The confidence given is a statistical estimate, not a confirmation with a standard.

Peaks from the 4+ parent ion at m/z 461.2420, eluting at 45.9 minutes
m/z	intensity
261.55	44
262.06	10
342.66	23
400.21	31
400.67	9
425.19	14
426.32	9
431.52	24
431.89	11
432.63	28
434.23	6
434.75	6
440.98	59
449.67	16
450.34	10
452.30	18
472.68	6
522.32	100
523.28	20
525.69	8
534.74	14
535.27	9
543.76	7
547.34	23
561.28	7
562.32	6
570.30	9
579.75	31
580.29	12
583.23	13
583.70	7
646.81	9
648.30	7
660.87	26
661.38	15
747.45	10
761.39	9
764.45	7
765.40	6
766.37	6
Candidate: [TMTpro]-LEHDVSTPHPYSR
Conf.: 99%
Modified residues: a TMTpro tag on the N-terminus | Formula: C75[13C]7H125N21[15N]2O25 | Calculated mass: 1840.9393 Da | Backbone bonds with an ion: 8 of 12 | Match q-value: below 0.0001 | Precursor neutral mass: 1840.939 Da | Order taken from the database: L1-E2, S6-T7, P8-H9, S12-R13
Assigned peaks: 261.55 (y4++); 262.06 (y2); 342.66 (b3++ or y9-H2O+++); 400.21 (b4++); 425.19 (y3); 449.67 (b5++); 472.68 (y8++); 522.32 (y4 or y9++); 534.74 (b7-H2O++); 543.76 (b7++); 547.34 (b2); 579.75 (y10++); 648.30 (y11++); 660.87 (b9++)

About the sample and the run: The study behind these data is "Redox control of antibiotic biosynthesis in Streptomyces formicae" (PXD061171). Organism(s): Streptomyces formicae. Enzymatic digestion was performed using trypsin. The measurements used Orbitrap Eclipse as the mass spectrometer and CID for fragmentation. The fragment scans are low resolution (about ±0.5 m/z).